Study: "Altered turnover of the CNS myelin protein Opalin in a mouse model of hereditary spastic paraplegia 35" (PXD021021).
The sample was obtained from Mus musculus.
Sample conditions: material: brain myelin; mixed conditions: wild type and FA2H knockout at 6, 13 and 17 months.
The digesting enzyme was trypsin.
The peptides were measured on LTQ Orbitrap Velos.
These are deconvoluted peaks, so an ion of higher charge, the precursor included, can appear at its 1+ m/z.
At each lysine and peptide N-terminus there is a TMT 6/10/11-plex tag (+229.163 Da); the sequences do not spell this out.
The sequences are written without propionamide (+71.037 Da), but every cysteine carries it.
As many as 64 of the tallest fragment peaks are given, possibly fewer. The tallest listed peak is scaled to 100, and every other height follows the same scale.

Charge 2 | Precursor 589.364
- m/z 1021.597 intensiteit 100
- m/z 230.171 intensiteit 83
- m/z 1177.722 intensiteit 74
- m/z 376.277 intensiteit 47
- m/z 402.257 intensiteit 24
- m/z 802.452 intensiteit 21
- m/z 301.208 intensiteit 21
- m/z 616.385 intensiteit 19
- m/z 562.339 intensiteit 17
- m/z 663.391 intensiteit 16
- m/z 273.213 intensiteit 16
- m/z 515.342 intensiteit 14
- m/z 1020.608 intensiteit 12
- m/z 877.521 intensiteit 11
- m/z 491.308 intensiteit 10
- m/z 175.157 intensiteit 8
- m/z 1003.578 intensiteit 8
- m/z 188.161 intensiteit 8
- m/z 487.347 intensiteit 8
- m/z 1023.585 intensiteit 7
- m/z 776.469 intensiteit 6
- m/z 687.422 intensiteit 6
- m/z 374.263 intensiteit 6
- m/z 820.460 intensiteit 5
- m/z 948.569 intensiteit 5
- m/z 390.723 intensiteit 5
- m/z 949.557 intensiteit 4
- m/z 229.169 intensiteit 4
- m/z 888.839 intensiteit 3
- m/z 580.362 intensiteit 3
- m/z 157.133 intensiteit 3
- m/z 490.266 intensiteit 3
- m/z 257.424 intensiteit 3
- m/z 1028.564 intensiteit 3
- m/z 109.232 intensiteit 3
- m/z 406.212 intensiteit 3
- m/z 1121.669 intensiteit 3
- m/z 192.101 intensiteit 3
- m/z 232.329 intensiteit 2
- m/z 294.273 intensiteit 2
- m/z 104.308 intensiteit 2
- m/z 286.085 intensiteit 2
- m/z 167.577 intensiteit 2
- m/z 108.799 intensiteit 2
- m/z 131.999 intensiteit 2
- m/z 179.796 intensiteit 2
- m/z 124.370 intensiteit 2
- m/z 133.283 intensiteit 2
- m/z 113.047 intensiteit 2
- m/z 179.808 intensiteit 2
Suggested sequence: ATLTADK, 90%; alternatively ATITADK, 5%
Molecular formula: C46[13C]8H94N10[15N]2O16
Matched intensity: 65%
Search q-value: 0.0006
Precursor neutral mass: 1176.713 Da
Order taken from the database: none
Peak assignments, taking the likeliest candidate: 230.171 tag ion, 273.213 a1, 301.208 b1, 374.263 a2, 376.277 y1, 402.257 b2, 487.347 a3, 491.308 y2, 515.342 b3, 562.339 y3, 580.362 precursor-H2O++, 616.385 b4, 663.391 y4, 687.422 b5, 776.469 y5, 802.452 b6, 877.521 y6, 1177.722 precursor